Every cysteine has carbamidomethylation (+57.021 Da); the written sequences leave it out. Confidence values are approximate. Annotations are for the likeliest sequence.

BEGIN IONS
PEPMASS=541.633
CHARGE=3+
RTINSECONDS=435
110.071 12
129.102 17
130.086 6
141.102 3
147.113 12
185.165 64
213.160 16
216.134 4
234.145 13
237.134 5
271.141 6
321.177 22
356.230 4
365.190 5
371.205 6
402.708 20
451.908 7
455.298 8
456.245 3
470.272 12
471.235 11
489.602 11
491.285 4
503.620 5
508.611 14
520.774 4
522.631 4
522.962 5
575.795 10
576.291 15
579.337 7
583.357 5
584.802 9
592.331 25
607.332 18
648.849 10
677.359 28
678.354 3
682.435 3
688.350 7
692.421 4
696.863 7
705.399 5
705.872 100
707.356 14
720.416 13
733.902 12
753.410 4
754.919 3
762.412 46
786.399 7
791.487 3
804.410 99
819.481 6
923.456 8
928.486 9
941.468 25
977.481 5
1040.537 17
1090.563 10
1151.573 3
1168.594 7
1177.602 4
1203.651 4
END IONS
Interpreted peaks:
110.07,Imm-H
129.10,y1-H2O
130.09,y1-NH3
147.11,y1
185.17,a2
213.16,b2
216.13,y2-H2O
234.15,y2
237.13,int VH
321.18,y3
356.23,int LK[GG]
365.19,int QVH
371.21,int K[GG]Q
402.71,y8++
455.30,b3
470.27,int K[GG]QV
471.24,y9++
491.29,y5
508.61,y13+++
520.77,y10++
575.80,y11-H2O++
576.29,y11-NH3++
583.36,b4
584.80,y11++
592.33,y6
607.33,int K[GG]QVH
696.86,y12-H2O++
705.87,y12++
707.36,y7
753.41,y13-H2O++
762.41,y13++
786.40,y8-H2O
791.49,a6
804.41,y8
819.48,b6
923.46,y9-H2O
941.47,y9
1040.54,y10
1151.57,y11-NH3
1168.59,y11
Proposed sequence: VLK[GG]QVHPDTGISSK, almost certain
Elemental formula: C70H119N21O23; Monoisotopic mass: 1621.8788 Da; Cleavages seen: 12 of 13

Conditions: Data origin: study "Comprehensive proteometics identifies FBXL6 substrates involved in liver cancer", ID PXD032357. The material is from Mus musculus. Conditions of this sample: material: liver tissue; health: tumour-adjacent tissue. Proteins were proteolysed with trypsin. Run on Orbitrap Fusion, fragmented with HCD.